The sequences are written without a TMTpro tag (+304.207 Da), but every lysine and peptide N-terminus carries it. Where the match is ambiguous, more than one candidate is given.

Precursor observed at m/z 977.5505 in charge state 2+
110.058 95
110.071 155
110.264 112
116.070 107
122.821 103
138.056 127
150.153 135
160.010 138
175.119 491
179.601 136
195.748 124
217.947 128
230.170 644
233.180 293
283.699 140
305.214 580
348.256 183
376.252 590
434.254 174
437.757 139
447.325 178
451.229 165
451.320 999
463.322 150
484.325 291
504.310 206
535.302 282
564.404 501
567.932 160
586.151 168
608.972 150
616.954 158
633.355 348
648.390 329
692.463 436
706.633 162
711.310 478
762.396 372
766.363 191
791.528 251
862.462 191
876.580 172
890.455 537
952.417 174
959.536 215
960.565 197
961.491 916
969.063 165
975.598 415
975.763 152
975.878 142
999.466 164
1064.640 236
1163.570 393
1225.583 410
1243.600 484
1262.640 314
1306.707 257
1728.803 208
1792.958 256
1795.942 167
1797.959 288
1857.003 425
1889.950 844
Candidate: AQEEQAW[+15.9949]VQLK
ID confidence: 0.90
Runners-up: nothing close
Precursor mass error: +2.4 ppm; Share of listed intensity explained: 39%; Bonds covered: 10 of 10; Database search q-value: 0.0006; Taxon: Mus musculus
Assigned peaks: 305.214 [intact tag], 348.256 [a1], 376.252 [b1], 451.320 [y1], 504.310 [b2], 564.404 [y2], 633.355 [b3], 692.463 [y3], 762.396 [b4], 791.528 [y4], 862.462 [a5], 890.455 [b5], 961.491 [b6], 1064.640 [y6], 1163.570 [b7], 1262.640 [b8]

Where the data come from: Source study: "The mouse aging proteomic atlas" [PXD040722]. The origin of the sample is Mus musculus. Conditions of this sample: strain: C57BL/6J; genotype: wild type; mixed in run: ages 6, 15, 24 and 30 months. Proteins were cut into peptides with trypsin. Instrument of acquisition: Orbitrap Fusion Lumos.